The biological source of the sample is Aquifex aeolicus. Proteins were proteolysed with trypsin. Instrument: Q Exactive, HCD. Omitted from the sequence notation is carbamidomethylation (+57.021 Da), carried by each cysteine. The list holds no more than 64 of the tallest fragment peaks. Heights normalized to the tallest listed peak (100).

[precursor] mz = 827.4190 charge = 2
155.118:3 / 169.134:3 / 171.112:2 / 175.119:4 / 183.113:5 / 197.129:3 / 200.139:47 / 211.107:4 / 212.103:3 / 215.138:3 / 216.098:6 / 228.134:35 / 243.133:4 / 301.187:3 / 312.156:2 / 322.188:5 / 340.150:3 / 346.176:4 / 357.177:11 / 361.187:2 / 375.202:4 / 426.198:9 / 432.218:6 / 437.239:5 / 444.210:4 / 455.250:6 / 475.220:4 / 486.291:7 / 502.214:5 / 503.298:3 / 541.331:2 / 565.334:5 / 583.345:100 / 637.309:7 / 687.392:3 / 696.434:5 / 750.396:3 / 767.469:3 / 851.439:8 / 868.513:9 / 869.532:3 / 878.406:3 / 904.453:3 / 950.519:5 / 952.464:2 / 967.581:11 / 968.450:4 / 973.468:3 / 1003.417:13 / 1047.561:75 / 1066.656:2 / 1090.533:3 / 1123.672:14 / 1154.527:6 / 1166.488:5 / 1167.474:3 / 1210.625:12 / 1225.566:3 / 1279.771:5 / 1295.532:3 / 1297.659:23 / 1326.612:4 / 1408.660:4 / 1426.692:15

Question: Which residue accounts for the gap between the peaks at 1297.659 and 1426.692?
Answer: A difference of 129.033 is observed; it matches glutamate (E), residue mass 129.043.

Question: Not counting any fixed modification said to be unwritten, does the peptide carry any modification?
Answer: No.

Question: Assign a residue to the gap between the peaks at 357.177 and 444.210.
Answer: The gap equals 87.033 and corresponds to serine (S), which has a residue mass of 87.032.

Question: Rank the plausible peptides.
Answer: NLESYPVTIWEFR (prob. 99%)

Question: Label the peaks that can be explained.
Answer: 175.119 = y1; 322.188 = y2; 637.309 = y4; 750.396 = y5; 851.439 = y6; 950.519 = y7; 1047.561 = y8; 1210.625 = y9; 1297.659 = y10; 1426.692 = y11; 228.134 = b2; 357.177 = b3; 444.210 = b4; 211.107 = b2-NH3; 340.150 = b3-NH3; 426.198 = b4-H2O; 200.139 = a2; 169.134 = PV-CO internal; 197.129 = PV internal; 215.138 = TI internal; 243.133 = LE internal
Likely also present: NIFGVGVVTAIPPIEK, 2+, precursor 827.48. Ions: 375.202 = b3; 486.291 = y4; 583.345 = y5; 696.434 = y6; 767.469 = y7; 868.513 = y8; 967.581 = y9; 1066.656 = y10; 1123.672 = y11; 1279.771 = y13